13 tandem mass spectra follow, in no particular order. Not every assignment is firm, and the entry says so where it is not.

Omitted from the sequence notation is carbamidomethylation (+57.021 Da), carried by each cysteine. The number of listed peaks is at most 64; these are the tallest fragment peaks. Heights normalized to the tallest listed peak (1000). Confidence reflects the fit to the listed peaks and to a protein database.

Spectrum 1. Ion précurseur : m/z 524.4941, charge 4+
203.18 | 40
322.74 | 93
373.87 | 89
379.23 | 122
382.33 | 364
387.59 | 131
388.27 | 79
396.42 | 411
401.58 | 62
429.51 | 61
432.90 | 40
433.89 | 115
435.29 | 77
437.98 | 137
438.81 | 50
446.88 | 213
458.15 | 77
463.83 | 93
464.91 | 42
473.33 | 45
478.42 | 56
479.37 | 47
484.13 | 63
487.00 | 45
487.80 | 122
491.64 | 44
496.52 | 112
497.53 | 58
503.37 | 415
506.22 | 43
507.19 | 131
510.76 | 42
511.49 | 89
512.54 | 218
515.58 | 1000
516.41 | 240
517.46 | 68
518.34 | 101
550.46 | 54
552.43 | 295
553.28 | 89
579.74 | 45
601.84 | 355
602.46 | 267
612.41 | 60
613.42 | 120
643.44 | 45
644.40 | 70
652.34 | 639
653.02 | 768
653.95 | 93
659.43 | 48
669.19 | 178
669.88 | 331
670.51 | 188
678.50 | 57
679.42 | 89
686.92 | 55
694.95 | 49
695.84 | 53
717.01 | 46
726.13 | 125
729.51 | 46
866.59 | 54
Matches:
1. MRQNNFTVASMHGDMVQK isolated at M+1 [fair, 75%]
2. something unlisted [speculative, 25%]
Fragment assignments:
652.34 → y12^2
396.42 → b6^2
601.84 → y11^2
552.43 → y10^2
446.88 → b7^2
726.13 → y13^2
496.52 → b8^2
322.74 → b5^2
388.27 → a3
644.40 → b5

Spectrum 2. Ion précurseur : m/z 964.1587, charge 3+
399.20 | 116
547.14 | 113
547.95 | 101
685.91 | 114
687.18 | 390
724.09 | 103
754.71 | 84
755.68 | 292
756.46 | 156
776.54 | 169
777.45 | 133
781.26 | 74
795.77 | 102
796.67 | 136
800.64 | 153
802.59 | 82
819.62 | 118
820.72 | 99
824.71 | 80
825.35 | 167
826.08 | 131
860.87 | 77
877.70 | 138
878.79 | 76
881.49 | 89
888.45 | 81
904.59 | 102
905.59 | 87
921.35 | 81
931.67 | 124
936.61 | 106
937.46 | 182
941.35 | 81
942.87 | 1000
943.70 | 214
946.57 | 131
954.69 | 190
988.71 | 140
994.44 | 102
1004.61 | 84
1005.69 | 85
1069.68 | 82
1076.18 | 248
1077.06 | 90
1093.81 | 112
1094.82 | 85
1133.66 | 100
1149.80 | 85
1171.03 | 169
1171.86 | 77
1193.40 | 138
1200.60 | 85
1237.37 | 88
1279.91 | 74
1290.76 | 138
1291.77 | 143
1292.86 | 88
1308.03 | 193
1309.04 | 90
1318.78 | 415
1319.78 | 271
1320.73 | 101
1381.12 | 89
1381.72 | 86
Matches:
1. KM(+15.99)TQAQLAQAINEKPQVIQEYEQGK isolated at M+1 [firm, 98%]
Molecular formula: C124H205N35O42S
Explained intensity: 29%
Bonds covered: 13 of 24
Order not shown by the fragments: T3-Q4, A5-Q6, L7-A8, A10-I11, N12-E13, P15-V17, Q19-E20, Y21-E22, Q23-K25
Fragment assignments:
1318.78 → y11
687.18 → b6-NH3
1319.78 → y11 isotope
1308.03 → y23^2
937.46 → y16^2
1193.40 → y21^2
826.08 → b15-H2O^2
1093.81 → y19^2
724.09 → y12^2
994.44 → y8
1133.66 → b20^2
1381.12 → y24^2
881.49 → y7
1200.60 → b11
921.35 → y24^3
888.45 → b8
1279.91 → b22^2

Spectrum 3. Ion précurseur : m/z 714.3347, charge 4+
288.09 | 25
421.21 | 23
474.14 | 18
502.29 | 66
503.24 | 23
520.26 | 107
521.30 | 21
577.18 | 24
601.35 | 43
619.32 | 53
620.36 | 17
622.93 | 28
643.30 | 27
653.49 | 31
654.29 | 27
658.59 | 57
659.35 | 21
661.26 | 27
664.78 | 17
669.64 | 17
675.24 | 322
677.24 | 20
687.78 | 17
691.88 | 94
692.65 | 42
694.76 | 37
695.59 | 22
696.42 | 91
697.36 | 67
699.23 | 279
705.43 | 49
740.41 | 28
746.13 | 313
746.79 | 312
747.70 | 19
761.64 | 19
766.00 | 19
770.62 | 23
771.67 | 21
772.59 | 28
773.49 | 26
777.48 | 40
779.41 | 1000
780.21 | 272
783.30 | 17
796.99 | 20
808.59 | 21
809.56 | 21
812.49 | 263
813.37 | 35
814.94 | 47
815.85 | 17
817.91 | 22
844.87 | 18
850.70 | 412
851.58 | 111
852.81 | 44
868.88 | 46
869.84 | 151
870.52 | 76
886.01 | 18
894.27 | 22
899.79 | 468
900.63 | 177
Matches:
1. GTFDVVYDNN(+0.98)GKDLASCQPLIDHFK [fair, 75%]
2. GTFDVVYDN(+0.98)NGKDLASCQPLIDHFK [speculative, 15%]
Fragment assignments for the leading candidate:
779.41 → y20^3
899.79 → y23^3
850.70 → y22^3
746.13 → y19^3
812.49 → y21^3
520.26 → b5
691.88 → y18^3
502.29 → b5-H2O
619.32 → b6
601.35 → b6-H2O
503.24 → b5-H2O isotope
421.21 → b4
521.30 → b5 isotope
620.36 → b6 isotope

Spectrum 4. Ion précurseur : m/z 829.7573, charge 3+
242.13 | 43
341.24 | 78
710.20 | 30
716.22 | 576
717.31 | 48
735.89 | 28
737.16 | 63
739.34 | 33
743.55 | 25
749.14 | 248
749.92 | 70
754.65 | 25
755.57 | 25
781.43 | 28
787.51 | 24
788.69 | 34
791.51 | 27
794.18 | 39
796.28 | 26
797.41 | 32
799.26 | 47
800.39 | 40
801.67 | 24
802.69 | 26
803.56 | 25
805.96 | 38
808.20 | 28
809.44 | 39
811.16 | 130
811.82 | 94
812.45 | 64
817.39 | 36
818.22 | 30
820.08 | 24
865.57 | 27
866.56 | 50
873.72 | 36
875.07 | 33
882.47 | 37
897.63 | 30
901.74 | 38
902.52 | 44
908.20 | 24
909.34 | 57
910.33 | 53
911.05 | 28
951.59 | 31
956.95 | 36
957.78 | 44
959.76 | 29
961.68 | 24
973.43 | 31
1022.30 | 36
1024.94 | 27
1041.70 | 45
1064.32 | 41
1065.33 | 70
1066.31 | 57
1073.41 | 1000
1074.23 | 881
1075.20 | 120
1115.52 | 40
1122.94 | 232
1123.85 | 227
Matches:
1. LQVPMVAGTWPAAWM(+15.99)LPTTDKR isolated at M+2 [speculative, 35%]
2. something unlisted [fair, 65%]
Fragment assignments:
1073.41 → y19^2
749.14 → y20^3
1122.94 → y20^2
341.24 → b3
812.45 → y7-H2O
242.13 → b2
739.34 → b7
796.28 → b8

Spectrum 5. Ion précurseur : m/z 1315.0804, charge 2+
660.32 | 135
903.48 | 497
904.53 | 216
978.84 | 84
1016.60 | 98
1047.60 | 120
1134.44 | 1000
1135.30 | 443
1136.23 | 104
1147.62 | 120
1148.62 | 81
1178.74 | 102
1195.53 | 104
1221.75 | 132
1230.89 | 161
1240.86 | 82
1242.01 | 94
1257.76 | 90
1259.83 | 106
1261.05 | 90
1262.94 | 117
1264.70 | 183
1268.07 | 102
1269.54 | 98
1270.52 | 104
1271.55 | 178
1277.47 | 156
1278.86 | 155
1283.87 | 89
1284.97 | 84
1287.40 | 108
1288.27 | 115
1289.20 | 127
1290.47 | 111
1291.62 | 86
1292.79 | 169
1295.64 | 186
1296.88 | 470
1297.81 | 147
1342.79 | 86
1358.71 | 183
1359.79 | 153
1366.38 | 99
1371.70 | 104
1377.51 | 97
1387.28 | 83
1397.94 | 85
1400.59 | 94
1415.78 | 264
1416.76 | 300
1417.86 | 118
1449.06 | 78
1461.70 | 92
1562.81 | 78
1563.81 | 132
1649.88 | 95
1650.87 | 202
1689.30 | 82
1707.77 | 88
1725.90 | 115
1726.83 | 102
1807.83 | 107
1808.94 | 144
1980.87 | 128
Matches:
1. WSFDLGDGTSFGPN(+0.98)MIGWGNWQR [tentative, 55%]
2. WSFDLGDGTSFGPNMIGWGNWQR isolated at M+1 [speculative, 35%]
Fragment assignments for the leading candidate:
903.48 → y7
1416.76 → y12
904.53 → y7 isotope
1650.87 → y14
1808.94 → y16
660.32 → y5
1563.81 → y13
1980.87 → y18
1147.62 → y9
1047.60 → y19^2
1417.86 → y12 isotope
1270.52 → b12
1195.53 → b11-H2O
1178.74 → y21^2
1016.60 → y8
1148.62 → y9 isotope

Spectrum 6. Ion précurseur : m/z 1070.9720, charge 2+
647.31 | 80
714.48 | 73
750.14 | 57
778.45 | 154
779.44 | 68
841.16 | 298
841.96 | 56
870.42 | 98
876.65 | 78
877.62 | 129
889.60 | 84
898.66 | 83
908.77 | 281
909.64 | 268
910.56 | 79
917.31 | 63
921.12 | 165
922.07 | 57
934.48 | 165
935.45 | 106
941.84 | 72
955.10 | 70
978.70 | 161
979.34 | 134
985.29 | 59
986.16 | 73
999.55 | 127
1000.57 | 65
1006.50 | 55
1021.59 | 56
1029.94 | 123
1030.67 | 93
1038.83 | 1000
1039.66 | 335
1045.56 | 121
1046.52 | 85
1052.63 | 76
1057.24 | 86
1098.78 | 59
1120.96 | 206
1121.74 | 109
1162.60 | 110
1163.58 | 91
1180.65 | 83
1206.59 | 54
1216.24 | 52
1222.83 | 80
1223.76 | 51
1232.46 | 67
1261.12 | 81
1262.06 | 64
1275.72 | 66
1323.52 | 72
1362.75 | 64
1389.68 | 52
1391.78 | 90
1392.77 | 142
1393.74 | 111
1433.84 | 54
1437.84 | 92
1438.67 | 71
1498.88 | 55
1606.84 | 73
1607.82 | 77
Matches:
1. VAESFGCNLVEGVMSHEM(+15.99)K isolated at M+1 [good, 85%]
2. VAESFGCNLVEGVM(+15.99)SHEMK isolated at M+1 [speculative, 15%]
Molecular formula: C89H142N24O31S3
Explained intensity: 21%
Bonds covered: 8 of 18
Order not shown by the fragments: V1-E3, S4-F5, G6-C7, V10-E11, G12-V13, S15-K19
Fragment assignments for the leading candidate:
934.48 → y8
921.12 → y16^2
778.45 → y6
877.62 → y7 or y15^2
1045.56 → y9-H2O
1162.60 → y10
935.45 → y8 isotope
1163.58 → y10 isotope
647.31 → y5
1607.82 → y14 isotope
1606.84 → y14
779.44 → y6 isotope
1275.72 → y11
1362.75 → b13
1206.59 → b11
1389.68 → y12

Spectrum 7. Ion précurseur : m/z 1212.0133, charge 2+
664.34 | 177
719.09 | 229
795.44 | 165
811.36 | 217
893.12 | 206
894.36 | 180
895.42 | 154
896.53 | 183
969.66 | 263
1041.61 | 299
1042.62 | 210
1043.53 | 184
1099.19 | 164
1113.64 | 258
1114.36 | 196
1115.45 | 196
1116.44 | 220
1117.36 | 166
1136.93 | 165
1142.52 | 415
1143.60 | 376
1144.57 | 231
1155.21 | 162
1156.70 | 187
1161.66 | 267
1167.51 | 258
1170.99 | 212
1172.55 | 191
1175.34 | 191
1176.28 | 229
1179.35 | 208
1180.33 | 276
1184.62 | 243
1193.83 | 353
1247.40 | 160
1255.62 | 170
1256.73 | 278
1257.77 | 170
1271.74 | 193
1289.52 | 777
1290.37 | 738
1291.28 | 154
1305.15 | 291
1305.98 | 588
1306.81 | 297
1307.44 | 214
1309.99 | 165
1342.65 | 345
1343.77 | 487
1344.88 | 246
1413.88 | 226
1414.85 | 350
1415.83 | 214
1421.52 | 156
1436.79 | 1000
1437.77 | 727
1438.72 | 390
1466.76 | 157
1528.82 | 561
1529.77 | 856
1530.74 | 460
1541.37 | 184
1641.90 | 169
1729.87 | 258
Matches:
1. CTDQSTSIDASLTM(+15.99)VMGDDMVK isolated at M+2 [fair, 80%]
2. CTDQSTSIDASLTMVM(+15.99)GDDMVK isolated at M+2 [speculative, 10%]
Fragment assignments for the leading candidate:
1528.82 → y14
1142.52 → y10
1143.60 → y10 isotope
1342.65 → y12
1041.61 → y9
1413.88 → y13
1042.62 → y9 isotope
664.34 → y6
1255.62 → y11
1641.90 → y15
795.44 → y7

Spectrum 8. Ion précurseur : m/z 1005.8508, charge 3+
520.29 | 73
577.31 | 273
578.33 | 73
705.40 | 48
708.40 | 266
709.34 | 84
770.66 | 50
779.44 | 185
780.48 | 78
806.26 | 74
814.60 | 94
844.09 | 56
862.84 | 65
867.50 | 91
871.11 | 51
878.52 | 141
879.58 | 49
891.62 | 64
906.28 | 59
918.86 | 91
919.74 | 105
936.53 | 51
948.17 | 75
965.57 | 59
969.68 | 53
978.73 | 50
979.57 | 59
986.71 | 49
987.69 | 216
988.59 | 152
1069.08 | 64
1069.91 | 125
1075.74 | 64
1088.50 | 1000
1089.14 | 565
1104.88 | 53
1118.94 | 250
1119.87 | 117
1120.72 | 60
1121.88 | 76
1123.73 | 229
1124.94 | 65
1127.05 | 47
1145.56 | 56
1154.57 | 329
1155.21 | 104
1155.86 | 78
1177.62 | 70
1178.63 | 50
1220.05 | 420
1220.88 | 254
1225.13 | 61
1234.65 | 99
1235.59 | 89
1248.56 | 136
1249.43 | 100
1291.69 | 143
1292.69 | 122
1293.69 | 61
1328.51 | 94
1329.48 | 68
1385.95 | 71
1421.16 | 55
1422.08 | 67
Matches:
1. YLEGGAKPVVAAVQGVALGGGLEVAMGCNAR isolated at M+1 [good, 85%]
2. YLEGGAKPVVAAVQ(+0.98)GVALGGGLEVAMGCNAR [speculative, 10%]
Molecular formula: C130H216N38O40S2
Explained intensity: 42%
Bonds covered: 12 of 30
Order not shown by the fragments: Y1-A11, A12-V16, L22-E23, G27-C28, N29-R31
Fragment assignments for the leading candidate:
1220.05 → b26^2
1154.57 → b25^2
577.31 → y5
708.40 → y6
1118.94 → b24^2
779.44 → y7
1291.69 → y13
878.52 → y8
1248.56 → y26^2 or b27^2
1292.69 → y13 isotope
919.74 → b20^2
1234.65 → y12
1328.51 → b28^2
1235.59 → y12 isotope
709.34 → y6 isotope
780.48 → y7 isotope
948.17 → b21^2
806.26 → b17^2
578.33 → y5 isotope
1177.62 → y11
1069.08 → b23^2
965.57 → y20^2
1178.63 → y11 isotope
770.66 → b16^2
986.71 → a10
879.58 → y8 isotope

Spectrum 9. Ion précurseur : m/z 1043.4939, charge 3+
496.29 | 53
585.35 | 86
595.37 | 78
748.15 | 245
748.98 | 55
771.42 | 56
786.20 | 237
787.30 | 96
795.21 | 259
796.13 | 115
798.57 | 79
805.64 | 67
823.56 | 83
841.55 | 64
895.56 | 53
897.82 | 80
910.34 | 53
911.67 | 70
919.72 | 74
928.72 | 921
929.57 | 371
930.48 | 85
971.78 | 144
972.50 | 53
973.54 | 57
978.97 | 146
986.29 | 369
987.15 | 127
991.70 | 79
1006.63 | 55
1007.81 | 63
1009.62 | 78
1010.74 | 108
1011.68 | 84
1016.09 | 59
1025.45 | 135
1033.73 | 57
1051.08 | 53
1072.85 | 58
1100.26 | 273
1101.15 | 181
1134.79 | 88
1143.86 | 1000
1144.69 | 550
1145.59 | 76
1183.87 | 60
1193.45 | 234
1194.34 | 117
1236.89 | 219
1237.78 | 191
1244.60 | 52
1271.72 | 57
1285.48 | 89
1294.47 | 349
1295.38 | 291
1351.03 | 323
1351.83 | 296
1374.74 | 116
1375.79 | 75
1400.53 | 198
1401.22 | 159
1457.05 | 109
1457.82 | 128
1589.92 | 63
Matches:
1. TIIVLDSVSVEDPYTPDATHSDADHTATR isolated at M+2 [firm, 99%]
Molecular formula: C133H208N36O51
Explained intensity: 47%
Bonds covered: 13 of 28
Order not shown by the fragments: T1-I2, S7-V8, V10-E11, D12-Y14, P16-H20, S21-D22, A23-D24, H25-R29
Fragment assignments:
1143.86 → y21^2
928.72 → y17^2 or b9
986.29 → y18^2
1294.47 → y24^2
1351.03 → y25^2
1100.26 → y20^2
748.15 → y14^2
1193.45 → y11-H2O or y22^2
1236.89 → y23^2
1400.53 → y26^2
971.78 → y27^3
1457.05 → y27^2
585.35 → y5
823.56 → b8-H2O
798.57 → y15^2
841.55 → b8
973.54 → y9
771.42 → y7

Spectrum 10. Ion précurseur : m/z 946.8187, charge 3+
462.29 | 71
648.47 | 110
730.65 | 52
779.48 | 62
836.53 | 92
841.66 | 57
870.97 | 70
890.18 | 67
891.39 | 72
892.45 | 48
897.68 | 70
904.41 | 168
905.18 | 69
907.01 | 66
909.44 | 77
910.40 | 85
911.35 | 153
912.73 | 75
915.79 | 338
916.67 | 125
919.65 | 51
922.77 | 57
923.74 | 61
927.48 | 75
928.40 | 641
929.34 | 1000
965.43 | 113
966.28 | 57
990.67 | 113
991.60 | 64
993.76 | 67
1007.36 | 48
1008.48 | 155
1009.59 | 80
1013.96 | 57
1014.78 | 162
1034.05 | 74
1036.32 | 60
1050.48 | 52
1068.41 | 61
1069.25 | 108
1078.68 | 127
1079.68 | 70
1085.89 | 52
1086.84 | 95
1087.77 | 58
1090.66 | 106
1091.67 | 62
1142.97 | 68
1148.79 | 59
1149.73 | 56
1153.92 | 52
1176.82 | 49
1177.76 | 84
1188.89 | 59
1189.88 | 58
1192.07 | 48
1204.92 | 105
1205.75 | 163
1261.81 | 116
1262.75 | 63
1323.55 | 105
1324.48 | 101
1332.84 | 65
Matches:
1. TMVTVDYVVPASTLVGNPLTMWSTVR isolated at M+1 [fair, 80%]
2. TMVTVDYVVPASTLVGN(+0.98)PLTMWSTVR [speculative, 10%]
Fragment assignments for the leading candidate:
915.79 → y17^2
1014.78 → y19^2
1008.48 → b9
1261.81 → y11
990.67 → b9-H2O
965.43 → y18^2
648.47 → y5
1090.66 → y9
1204.92 → y10
1323.55 → b25-H2O^2
1086.84 → b21-H2O^2
1009.59 → b9 isotope
909.44 → b8
462.29 → y4
993.76 → y8
991.60 → b9-H2O isotope
1262.75 → y11 isotope
1091.67 → y9 isotope
779.48 → y6
1188.89 → b22^2
1153.92 → y21^2
1176.82 → b11

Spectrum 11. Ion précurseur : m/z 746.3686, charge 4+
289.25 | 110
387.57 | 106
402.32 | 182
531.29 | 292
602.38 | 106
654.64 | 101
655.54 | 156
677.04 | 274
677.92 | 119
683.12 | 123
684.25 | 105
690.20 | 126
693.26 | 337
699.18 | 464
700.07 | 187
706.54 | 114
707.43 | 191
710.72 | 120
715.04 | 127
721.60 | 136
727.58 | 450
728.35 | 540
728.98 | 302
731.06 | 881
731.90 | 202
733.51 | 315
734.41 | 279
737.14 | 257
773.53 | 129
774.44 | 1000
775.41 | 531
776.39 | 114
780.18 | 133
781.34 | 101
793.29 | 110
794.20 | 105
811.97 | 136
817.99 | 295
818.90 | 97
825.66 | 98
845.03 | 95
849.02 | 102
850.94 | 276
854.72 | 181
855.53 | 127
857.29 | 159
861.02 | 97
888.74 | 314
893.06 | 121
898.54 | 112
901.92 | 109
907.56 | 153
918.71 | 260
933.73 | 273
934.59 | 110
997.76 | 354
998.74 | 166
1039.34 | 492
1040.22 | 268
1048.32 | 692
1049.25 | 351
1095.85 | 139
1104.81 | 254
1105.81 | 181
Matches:
1. GWGIVEFESPEEALHAIQTLN(+0.98)GAELGGR isolated at M+1 [fair, 80%]
2. something unlisted [speculative, 20%]
Fragment assignments:
774.44 → y8
1048.32 → b19^2
775.41 → y8 isotope
997.76 → b18^2
531.29 → y5
933.73 → b17^2
1104.81 → b20^2
402.32 → y4
289.25 → y3
602.38 → y6

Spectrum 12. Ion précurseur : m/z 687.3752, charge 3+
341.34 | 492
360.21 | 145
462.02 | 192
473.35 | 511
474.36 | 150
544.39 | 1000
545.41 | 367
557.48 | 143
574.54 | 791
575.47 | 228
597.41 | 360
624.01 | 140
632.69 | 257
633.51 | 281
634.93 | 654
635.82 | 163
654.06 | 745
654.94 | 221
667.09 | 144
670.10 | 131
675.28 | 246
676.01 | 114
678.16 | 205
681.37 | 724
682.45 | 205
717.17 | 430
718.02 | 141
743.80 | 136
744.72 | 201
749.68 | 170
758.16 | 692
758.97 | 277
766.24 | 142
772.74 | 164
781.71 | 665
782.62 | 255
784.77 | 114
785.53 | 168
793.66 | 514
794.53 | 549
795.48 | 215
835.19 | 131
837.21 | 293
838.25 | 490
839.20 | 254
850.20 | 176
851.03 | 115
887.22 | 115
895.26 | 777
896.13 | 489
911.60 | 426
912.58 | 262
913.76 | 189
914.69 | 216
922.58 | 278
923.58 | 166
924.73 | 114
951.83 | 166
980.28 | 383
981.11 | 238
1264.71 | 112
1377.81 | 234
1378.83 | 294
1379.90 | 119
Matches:
1. VGLNLEREPQGALHALQGR isolated at M+2 [firm, 99%]
Molecular formula: C88H148N30O27
Explained intensity: 67%
Bonds covered: 14 of 18
Order not shown by the fragments: R7-E8, P9-Q10, Q17-R19
Fragment assignments:
544.39 → y5
574.54 → y11^2
895.26 → y16^2
654.06 → y18^3
681.37 → y6
758.16 → b14^2
781.71 → y14^2
634.93 → y17^3
794.53 → y7
793.66 → b15^2
473.35 → y4
341.34 → y6^2
838.25 → y15^2
717.17 → y13^2
911.60 → b8
980.28 → y18^2
545.41 → y5 isotope
597.41 → b11^2
922.58 → y9
912.58 → b8 isotope
1377.81 → b13
795.48 → y7 isotope
682.45 → y6 isotope
462.02 → y9^2
850.20 → b16^2
923.58 → y9 isotope
951.83 → y17^2
474.36 → y4 isotope
360.21 → y3
624.01 → b12-H2O^2
1264.71 → b12

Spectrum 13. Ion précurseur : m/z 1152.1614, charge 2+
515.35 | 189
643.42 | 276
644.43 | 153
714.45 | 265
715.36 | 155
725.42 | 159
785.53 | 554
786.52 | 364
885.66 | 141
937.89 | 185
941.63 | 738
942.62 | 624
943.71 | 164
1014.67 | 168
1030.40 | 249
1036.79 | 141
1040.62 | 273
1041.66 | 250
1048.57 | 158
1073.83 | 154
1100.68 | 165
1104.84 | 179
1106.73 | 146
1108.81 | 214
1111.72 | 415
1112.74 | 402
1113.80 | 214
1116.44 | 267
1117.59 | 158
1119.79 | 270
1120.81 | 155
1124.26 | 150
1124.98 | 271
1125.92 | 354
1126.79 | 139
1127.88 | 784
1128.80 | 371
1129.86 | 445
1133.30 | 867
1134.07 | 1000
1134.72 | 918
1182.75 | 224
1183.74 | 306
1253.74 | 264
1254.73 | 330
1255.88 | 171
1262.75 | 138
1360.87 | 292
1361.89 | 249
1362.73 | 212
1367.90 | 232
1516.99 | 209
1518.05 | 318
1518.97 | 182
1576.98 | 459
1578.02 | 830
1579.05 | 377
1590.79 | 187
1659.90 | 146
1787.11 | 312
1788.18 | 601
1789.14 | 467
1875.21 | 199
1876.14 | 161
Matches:
1. DQLASPLPLLAAAVGVAAGAVLQR isolated at M+2 [good, 85%]
2. DQLASPLPLLAAAVGVAAGAVLQ(+0.98)R isolated at M+1 [speculative, 10%]
Molecular formula: C103H177N29O30
Explained intensity: 31%
Bonds covered: 11 of 23
Order not shown by the fragments: D1-A4, P6-L7, P8-L10, G15-V16, G19-R24
Fragment assignments for the leading candidate:
941.63 → y10
785.53 → y8
1576.98 → y17
1111.72 → y12
786.52 → y8 isotope
1787.11 → y19
1360.87 → b14
643.42 → y6
1040.62 → y11
1119.79 → b11
714.45 → y7
1253.74 → y14
1361.89 → b14 isotope
1182.75 → y13
1516.99 → b16
515.35 → y4 or b5
937.89 → y20^2
725.42 → b7
1048.57 → b10
715.36 → y7 isotope
1120.81 → b11 isotope
644.43 → y6 isotope

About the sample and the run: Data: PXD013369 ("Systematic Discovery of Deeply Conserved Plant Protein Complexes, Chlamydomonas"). The material is from Chlamydomonas reinhardtii. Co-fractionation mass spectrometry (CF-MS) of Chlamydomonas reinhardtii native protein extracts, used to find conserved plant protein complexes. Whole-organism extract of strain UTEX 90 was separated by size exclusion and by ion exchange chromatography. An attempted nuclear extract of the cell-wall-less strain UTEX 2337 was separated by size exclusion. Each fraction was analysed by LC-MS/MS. Conditions of this sample: run type: fraction series; strain: UTEX 2337 (cell wall-less); material: whole cells; extract: nuclear extract (CelLytic PN kit); method: size exclusion fractionation (BioSep-SEC-s4000), Orbitrap Fusion; fraction: 34. Proteins were subjected to digestion with trypsin. Fragment masses are of low resolution, good to about 0.5 m/z.